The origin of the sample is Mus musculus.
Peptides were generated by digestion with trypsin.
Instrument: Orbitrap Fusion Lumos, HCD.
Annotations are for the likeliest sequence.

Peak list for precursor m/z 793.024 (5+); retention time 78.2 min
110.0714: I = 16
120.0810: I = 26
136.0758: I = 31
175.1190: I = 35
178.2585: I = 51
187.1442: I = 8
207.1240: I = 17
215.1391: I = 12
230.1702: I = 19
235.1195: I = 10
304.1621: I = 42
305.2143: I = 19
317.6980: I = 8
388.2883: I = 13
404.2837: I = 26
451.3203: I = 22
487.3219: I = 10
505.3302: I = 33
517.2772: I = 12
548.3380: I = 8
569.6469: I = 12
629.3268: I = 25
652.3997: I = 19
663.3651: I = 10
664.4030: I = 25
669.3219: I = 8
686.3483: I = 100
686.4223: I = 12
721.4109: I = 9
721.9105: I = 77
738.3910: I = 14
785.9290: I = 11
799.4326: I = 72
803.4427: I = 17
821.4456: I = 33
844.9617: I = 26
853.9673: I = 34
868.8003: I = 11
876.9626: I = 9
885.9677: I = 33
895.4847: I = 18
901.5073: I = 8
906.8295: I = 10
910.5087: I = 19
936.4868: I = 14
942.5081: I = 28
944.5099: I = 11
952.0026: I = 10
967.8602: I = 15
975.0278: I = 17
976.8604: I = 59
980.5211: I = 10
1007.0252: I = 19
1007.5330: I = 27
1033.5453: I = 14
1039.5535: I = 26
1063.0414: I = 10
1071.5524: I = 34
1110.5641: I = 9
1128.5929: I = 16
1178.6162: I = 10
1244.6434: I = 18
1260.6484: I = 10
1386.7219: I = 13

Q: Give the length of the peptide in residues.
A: 29 amino acid residues.

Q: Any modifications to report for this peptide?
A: Yep: a TMTpro tag on the N-terminus and a TMTpro tag on K6.

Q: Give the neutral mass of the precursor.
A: Multiplying (m/z − 1.00728) by 5 gives a neutral mass of 3960.084 Da.

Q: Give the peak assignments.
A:
- imm. H, 110.0714
- imm. F, 120.0810
- imm. Y, 136.0758
- y1, 175.1190
- TI-CO internal, 187.1442
- PH-CO internal, 207.1240
- TI internal, 215.1391
- PH internal, 235.1195
- y2, 304.1621
- intact tag, 305.2143
- b1, 404.2837
- b2-H2O, 487.3219
- b2, 505.3302
- y9++, 517.2772
- DK(+304.21) internal, 548.3380
- y5, 629.3268
- b3, 652.3997
- DK(+304.21)D internal, 663.3651
- b6++, 664.4030
- y6-NH3, 669.3219
- y6, 686.3483
- b7++, 721.9105
- y14++, 785.9290
- y7, 799.4326
- b8++, 803.4427
- y15++, 821.4456
- b9-H2O++, 844.9617
- b9++, 853.9673
- b17+++, 868.8003
- y16-H2O++, 876.9626
- y16++, 885.9677
- b5, 895.4847
- b10-H2O++, 901.5073
- b10++, 910.5087
- y8, 936.4868
- y17++, 942.5081
- b11++, 975.0278
- b20+++, 976.8604
- y18++, 1007.0252
- y18++ M+1, 1007.5330
- y9, 1033.5453
- b12++, 1039.5535
- y19-NH3++, 1063.0414
- y19++, 1071.5524
- y21++, 1178.6162
- y11, 1244.6434

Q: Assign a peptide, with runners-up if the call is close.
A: (+304.21)-VTFQDK(+304.21)DYTIEEIEAGRLPNPHLGPVEER
Match probability: 99%